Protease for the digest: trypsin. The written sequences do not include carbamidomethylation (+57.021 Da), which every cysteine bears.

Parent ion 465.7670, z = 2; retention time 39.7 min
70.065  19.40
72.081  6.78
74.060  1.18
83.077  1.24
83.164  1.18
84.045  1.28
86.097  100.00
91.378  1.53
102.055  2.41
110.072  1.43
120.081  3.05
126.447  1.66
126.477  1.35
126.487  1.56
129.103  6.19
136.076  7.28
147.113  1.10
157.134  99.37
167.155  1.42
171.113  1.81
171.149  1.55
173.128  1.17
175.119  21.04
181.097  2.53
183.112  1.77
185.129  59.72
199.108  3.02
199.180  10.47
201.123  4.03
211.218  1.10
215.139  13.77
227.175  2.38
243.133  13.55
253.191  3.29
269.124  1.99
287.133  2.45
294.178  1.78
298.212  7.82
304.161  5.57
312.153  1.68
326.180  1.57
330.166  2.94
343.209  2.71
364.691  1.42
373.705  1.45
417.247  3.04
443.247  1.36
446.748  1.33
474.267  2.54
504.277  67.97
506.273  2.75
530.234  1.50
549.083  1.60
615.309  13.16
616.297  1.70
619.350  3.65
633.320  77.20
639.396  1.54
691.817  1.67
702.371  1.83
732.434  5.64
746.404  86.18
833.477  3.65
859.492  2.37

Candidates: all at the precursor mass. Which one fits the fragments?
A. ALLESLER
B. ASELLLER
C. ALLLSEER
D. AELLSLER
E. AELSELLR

Answer: A (ALLESLER).

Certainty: 0.99
Fragment matches: [(175.119, "y1"), (304.161, "y2"), (417.247, "y3"), (504.277, "y4"), (633.320, "y5"), (746.404, "y6"), (373.705, "y6²⁺"), (859.492, "y7"), (185.129, "b2"), (298.212, "b3"), (287.133, "y2-NH3"), (615.309, "y5-H2O"), (616.297, "y5-NH3"), (157.134, "a2"), (173.128, "internal-SL-CO"), (183.112, "internal-SL-H2O"), (199.180, "internal-LL-CO"), (201.123, "internal-SL"), (215.139, "internal-LE-CO"), (227.175, "internal-LL"), (243.133, "internal-LE"), (312.153, "internal-LES-H2O"), (330.166, "internal-LES"), (443.247, "internal-LLES"), (84.045, "immonium E-H2O"), (86.097, "immonium L/I"), (102.055, "immonium E")]